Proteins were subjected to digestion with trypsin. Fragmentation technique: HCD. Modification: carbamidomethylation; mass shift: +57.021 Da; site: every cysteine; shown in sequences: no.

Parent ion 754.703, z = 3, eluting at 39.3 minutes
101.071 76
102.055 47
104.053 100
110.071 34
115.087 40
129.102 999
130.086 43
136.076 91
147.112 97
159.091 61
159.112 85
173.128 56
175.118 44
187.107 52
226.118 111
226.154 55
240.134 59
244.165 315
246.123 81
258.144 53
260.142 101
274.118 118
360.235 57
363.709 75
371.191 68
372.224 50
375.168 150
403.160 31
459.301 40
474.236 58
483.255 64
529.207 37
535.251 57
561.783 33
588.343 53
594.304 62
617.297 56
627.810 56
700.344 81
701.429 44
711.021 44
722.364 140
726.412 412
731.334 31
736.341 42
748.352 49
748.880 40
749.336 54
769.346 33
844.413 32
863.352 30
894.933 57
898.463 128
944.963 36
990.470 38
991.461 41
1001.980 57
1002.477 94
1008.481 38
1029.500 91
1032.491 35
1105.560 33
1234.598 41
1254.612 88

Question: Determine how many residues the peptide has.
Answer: Peptide length = 20 residues.

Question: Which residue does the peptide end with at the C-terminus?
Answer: Lysine (K).

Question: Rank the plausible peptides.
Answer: MKDVYEKNPQMGDPGSLQPK
Conf.: secure
Competing matches: none found

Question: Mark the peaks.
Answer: 147.112 (y1), 244.165 (y2), 372.224 (y3), 726.412 (y7), 363.709 (y7 2+), 898.463 (y9), 1029.500 (y10), 1254.612 (y12), 627.810 (y12 2+), 748.880 (y14 2+), 894.933 (y16 2+), 1001.980 (y18 2+), 711.021 (y19 3+), 260.142 (b2), 375.168 (b3), 474.236 (b4), 1008.481 (b8), 617.297 (b10 2+), 129.102 (y1-H2O), 130.086 (y1-NH3), 226.154 (y2-H2O), 990.470 (b8-H2O), 991.461 (b8-NH3), 240.134 (int(GSL-H2O)), 258.144 (int(GSL)), 483.255 (int(PGSLQ)), 529.207 (int(PQMGD)), 535.251 (int(YEKN)), 101.071 (Imm-Q), 102.055 (Imm-E), 104.053 (Imm-M), 136.076 (Imm-Y), 1002.477 (y18 2+ isotope)